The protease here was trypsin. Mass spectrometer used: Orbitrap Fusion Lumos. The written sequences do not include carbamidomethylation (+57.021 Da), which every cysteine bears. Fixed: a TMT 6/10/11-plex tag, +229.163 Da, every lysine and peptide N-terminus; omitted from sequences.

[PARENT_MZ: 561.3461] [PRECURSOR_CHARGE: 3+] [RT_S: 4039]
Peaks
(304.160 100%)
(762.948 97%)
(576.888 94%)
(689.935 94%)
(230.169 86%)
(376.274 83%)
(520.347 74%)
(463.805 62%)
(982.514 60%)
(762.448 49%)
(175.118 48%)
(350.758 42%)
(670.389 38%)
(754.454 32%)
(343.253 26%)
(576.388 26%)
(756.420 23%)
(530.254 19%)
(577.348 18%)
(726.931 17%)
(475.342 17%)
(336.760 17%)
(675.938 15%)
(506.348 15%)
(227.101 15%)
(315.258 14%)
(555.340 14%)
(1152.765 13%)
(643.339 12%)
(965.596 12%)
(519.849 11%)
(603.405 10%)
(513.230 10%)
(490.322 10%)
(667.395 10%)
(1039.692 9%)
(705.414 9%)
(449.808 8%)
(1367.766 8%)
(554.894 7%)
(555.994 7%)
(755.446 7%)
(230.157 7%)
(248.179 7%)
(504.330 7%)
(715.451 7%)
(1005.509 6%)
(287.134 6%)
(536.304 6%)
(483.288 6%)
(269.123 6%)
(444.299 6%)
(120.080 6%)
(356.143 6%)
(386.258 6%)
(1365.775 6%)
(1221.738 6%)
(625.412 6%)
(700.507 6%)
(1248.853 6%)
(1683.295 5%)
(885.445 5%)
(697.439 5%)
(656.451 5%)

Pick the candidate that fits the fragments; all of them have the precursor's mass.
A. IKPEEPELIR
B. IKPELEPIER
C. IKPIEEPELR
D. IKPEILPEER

Option D.

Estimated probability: 0.99
Peak labels: 175.118 [y1]; 227.101 [internal PE]; 230.169 [cleaved tag]; 287.134 [y2-NH3]; 304.160 [y2]; 315.258 [a1]; 343.253 [b1]; 350.758 [b2²⁺]; 356.143 [internal PEE]; 463.805 [b4²⁺]; 513.230 [y4-NH3]; 520.347 [b5²⁺]; 530.254 [y4]; 555.340 [precursor-H2O³⁺]; 576.888 [b6²⁺]; 625.412 [b7²⁺]; 643.339 [y5]; 670.389 [y9²⁺]; 689.935 [b8²⁺]; 697.439 [internal KPEI]; 700.507 [b2]; 754.454 [b9²⁺]; 756.420 [y6]; 982.514 [y8]; 1039.692 [b5]; 1152.765 [b6]